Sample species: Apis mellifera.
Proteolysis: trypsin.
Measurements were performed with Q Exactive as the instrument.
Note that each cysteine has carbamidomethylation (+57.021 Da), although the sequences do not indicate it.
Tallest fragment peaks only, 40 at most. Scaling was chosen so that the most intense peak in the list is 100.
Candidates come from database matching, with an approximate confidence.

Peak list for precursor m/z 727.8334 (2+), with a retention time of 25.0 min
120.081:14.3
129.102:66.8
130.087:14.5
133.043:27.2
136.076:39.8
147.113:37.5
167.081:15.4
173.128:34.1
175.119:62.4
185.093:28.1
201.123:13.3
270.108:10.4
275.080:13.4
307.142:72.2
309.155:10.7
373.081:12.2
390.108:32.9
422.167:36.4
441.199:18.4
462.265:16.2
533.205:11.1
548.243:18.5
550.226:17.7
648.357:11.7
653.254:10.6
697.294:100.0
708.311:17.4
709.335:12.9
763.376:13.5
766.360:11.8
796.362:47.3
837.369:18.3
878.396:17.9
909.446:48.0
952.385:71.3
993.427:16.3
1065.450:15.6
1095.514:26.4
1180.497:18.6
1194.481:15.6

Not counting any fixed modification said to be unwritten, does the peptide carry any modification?
No reportable modification.

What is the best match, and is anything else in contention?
{"GSNTGELVFQDCK": "99%"}

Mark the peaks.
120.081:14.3 F immonium
129.102:66.8 y1-H2O
130.087:14.5 y1-NH3
133.043:27.2 C(cam) immonium
136.076:39.8 none
147.113:37.5 y1
167.081:15.4 none
173.128:34.1 none
175.119:62.4 none
185.093:28.1 none
201.123:13.3 none
270.108:10.4 none
275.080:13.4 none
307.142:72.2 y2
309.155:10.7 none
373.081:12.2 none
390.108:32.9 none
422.167:36.4 y3
441.199:18.4 none
462.265:16.2 none
533.205:11.1 y4-NH3
548.243:18.5 none
550.226:17.7 y4
648.357:11.7 none
653.254:10.6 none
697.294:100.0 y5
708.311:17.4 none
709.335:12.9 none
763.376:13.5 none
766.360:11.8 none
796.362:47.3 y6
837.369:18.3 none
878.396:17.9 none
909.446:48.0 y7
952.385:71.3 none
993.427:16.3 none
1065.450:15.6 none
1095.514:26.4 y9
1180.497:18.6 none
1194.481:15.6 none
Further peaks fit a co-eluting peptide: CNDIDECEIMR/2 at m/z 727.79, with y1 175.119, b2 275.080, b3 390.108, y5 708.311, y7 952.385, y9 1180.497